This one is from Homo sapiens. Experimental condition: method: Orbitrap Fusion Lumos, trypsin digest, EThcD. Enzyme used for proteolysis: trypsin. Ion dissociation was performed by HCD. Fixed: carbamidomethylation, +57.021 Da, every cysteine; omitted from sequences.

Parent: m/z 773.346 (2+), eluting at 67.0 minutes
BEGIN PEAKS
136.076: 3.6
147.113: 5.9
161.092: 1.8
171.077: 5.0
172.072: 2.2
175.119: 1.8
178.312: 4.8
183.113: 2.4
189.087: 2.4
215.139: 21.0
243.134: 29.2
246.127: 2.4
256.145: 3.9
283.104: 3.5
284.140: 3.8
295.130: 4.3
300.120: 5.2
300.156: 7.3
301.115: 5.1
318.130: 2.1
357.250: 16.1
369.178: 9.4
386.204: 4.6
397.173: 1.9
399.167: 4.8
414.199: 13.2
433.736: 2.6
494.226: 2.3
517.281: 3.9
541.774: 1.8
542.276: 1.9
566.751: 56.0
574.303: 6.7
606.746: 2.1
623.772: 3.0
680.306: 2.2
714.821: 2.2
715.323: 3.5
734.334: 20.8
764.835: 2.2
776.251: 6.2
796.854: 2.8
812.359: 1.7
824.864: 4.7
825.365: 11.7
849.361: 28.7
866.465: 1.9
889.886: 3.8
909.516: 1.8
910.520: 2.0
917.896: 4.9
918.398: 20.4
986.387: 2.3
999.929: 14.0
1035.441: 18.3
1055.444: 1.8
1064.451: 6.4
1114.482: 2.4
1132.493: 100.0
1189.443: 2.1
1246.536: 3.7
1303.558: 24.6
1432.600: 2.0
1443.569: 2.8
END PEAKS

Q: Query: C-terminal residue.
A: That is lysine (K).

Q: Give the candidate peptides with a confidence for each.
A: LEGNPWDCGCPLK [99%]

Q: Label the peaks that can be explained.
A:
147.113  y1
172.072  internal GN
215.139  a2
243.134  b2
256.145  internal PW-CO
283.104  internal EGN-H2O
284.140  internal PW
300.156  b3
301.115  internal EGN
357.250  y3
386.204  a4
397.173  b4-NH3
399.167  internal PWD
414.199  b4
494.226  b5-NH3
517.281  y4
566.751  y9++
574.303  y5
623.772  y10++
680.306  b6-NH3
734.334  y6
764.835  prec-NH3++
776.251  internal PWDCGC
812.359  b7
849.361  y7
1035.441  y8
1114.482  y9-H2O
1132.493  y9
1189.443  b10
1246.536  y10
1303.558  y11
1432.600  y12

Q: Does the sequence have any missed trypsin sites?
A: No, none.

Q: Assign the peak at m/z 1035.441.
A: m/z 1035.441 represents y8, namely the last 8 residues (WDCGCPLK), charge 1+.